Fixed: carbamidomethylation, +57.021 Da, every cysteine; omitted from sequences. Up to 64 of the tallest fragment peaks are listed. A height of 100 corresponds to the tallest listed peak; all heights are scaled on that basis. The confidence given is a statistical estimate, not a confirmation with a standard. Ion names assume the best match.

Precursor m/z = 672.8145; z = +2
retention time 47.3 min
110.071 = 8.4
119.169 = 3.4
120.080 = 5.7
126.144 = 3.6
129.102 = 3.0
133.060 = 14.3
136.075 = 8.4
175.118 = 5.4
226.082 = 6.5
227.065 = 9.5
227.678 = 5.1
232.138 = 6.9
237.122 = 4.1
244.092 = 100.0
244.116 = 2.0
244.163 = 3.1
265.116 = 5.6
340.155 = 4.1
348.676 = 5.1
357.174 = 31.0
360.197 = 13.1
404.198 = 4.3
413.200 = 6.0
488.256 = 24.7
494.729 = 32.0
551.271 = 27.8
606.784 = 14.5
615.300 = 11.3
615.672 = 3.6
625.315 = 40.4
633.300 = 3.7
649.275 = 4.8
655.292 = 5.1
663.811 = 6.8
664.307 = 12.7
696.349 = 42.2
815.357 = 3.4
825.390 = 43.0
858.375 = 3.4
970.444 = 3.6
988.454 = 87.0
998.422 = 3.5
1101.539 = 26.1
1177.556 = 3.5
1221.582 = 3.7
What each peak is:
m/z 110.071: imm H
m/z 136.075: imm Y
m/z 175.118: y1
m/z 226.082: b2-H2O
m/z 227.065: b2-NH3
m/z 232.138: y2
m/z 244.092: b2
m/z 340.155: b3-NH3
m/z 348.676: y6++
m/z 357.174: b3
m/z 360.197: y3
m/z 404.198: y7-H2O++
m/z 413.200: y7++
m/z 488.256: y4
m/z 494.729: y8++
m/z 551.271: y9++
m/z 606.784: y10-NH3++
m/z 615.300: y10++
m/z 625.315: y5
m/z 649.275: b5
m/z 663.811: p-H2O++
m/z 664.307: p-NH3++
m/z 696.349: y6
m/z 825.390: y7
m/z 970.444: y8-H2O
m/z 988.454: y8
m/z 1101.539: y9
Top candidate: DQIYEAHQQGR, very strong, 99%
Modifications: none; Molecular formula: C56H85N19O20; Monoisotopic mass: 1343.6218 Da; Precursor error: -5.5 ppm; Share of listed intensity explained: 88%; Observed mass: 1343.614 Da; Specificity: one end was not made by the enzyme

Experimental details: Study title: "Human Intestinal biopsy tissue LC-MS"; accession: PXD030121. Sample: Homo sapiens. Conditions of this sample: material: colon biopsy tissue; clinical group: severe ulcerative colitis; treatment: none (no infliximab history). Proteins were cut into peptides with trypsin. The spectra come from Orbitrap Exploris 480, and fragmentation was by HCD.